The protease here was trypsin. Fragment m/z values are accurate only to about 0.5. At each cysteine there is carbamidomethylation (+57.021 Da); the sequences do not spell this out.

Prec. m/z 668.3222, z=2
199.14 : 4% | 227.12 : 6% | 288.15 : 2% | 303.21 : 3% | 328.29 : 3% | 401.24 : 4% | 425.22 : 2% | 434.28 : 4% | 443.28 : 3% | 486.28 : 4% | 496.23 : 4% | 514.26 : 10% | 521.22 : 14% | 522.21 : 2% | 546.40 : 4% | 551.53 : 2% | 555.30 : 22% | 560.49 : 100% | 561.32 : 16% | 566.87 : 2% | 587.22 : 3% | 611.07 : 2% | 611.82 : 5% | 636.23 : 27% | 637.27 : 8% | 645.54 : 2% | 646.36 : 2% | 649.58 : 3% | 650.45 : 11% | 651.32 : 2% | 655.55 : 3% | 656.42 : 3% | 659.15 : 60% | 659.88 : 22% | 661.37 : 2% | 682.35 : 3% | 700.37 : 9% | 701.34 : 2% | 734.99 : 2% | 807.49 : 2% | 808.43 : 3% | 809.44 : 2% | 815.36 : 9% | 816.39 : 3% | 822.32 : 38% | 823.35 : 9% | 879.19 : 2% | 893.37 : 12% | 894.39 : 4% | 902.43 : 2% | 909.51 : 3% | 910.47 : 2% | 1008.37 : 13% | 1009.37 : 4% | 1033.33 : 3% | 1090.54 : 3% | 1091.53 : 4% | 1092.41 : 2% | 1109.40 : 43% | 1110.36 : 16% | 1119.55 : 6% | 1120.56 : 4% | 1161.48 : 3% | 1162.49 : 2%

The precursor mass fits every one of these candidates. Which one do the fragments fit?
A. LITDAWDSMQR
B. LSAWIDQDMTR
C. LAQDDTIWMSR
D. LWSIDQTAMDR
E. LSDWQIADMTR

LITDAWDSMQR, option A.

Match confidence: almost certain, 99%
Marked peaks:
y2+: 303.21
y3+: 434.28
y4+: 521.22
y5+: 636.23
y6+: 822.32
y7+: 893.37
y8+: 1008.37
y9+: 1109.40
y9++: 555.30
y10++: 611.82
b2+: 227.12
b3+: 328.29
b4+: 443.28
b5+: 514.26
b6+: 700.37
b7+: 815.36
b8+: 902.43
b9+: 1033.33
b10+: 1161.48
b4-H2O+: 425.22
b5-H2O+: 496.23
b6-H2O+: 682.35
a2+: 199.14
a5+: 486.28
p-H2O++: 659.15
y4+ M+1: 522.21
y5+ M+1: 637.27
b6+ M+1: 701.34
b7+ M+1: 816.39
y6+ M+1: 823.35
y7+ M+1: 894.39
y8+ M+1: 1009.37
y9+ M+1: 1110.36
b10+ M+1: 1162.49